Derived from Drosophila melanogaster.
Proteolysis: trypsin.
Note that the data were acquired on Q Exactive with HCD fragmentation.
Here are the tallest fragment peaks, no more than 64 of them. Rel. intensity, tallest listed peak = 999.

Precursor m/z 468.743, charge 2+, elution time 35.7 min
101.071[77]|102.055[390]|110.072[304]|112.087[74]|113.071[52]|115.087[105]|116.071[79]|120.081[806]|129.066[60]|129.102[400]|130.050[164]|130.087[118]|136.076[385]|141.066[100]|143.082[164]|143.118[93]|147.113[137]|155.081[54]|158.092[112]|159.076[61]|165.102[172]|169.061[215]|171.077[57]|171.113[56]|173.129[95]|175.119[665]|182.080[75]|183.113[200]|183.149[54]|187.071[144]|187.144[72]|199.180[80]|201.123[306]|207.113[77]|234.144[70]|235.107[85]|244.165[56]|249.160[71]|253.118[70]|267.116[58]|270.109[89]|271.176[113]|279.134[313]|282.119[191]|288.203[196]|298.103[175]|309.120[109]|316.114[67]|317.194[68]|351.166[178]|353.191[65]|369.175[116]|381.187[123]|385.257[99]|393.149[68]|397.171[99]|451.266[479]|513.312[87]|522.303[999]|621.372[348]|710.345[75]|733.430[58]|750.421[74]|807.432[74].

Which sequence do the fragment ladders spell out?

The neutral mass is 935.471 Da for the 2+ precursor at m/z 468.743.

The y series goes from the C-terminus, and its starting value is water plus a proton (19.018):
y1 175.119: +156.101 = R
y2 288.203: +113.084 = L/I
y3 451.266: +163.063 = Y
y4 522.303: +71.037 = A
y5 621.372: +99.069 = V
y6 750.421: +129.049 = E
y7 807.432: +57.011 = G
Subtracting the last y ion from MH+: 129.05 = E

b ions in order from the N-terminus, measured from a proton (1.007):
b ion 187.071: +186.064 = possibly W, or A + D, or E + G
b ion 316.114: +129.043 = E

The matching sequence is EGEVAYIR, which has a calculated mass of 935.471 Da. Telling L from I takes more than these masses.

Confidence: 99%
Fragment annotation: 102.055: a1, 112.087: immonium R-NH3, 136.076: immonium Y, 143.118: VA-CO internal, 158.092: y1-NH3, 159.076: a2, 169.061: b2-H2O, 171.113: VA internal, 175.119: y1, 187.071: b2, 207.113: AY-CO internal, 235.107: AY internal, 271.176: y2-NH3, 288.203: y2, 298.103: b3-H2O, 316.114: b3, 397.171: b4-H2O, 451.266: y3, 522.303: y4, 621.372: y5, 750.421: y6, 807.432: y7